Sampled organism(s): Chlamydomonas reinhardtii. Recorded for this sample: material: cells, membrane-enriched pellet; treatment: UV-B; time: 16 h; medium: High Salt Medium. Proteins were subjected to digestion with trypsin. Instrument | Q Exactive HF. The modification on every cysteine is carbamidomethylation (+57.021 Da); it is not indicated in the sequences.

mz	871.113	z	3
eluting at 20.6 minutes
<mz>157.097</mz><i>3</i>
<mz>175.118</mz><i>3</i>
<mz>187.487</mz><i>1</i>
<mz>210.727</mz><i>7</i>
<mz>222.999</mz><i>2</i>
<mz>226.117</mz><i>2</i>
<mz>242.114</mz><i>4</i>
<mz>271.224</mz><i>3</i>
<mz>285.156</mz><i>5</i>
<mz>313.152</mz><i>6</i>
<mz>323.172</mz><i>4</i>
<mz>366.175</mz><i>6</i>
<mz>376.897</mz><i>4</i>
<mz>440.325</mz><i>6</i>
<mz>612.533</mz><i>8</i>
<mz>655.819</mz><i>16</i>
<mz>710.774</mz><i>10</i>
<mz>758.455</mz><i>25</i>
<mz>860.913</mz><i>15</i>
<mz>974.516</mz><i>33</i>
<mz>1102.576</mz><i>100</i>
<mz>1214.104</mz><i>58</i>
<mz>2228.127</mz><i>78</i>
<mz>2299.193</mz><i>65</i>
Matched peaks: y_1 +R at 175.118, y_8 at 758.455, y_10 +SE at 974.516, y_12 +GA at 1102.576, y_25 at 2228.127, y_26 +A at 2299.193, y_28^2+ +GA at 1214.104, b_3 +SPG at 242.114, b_4 +A at 313.152, b_16^2+ at 655.819, b_5-H2O at 366.175, a_2 at 157.097, a_4 at 285.156, int(PGA) at 226.117
Call: SPGAASTSGRPAGAAAAQGASETAAAAVVR (high)
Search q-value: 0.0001
Precursor neutral mass: 2610.317 Da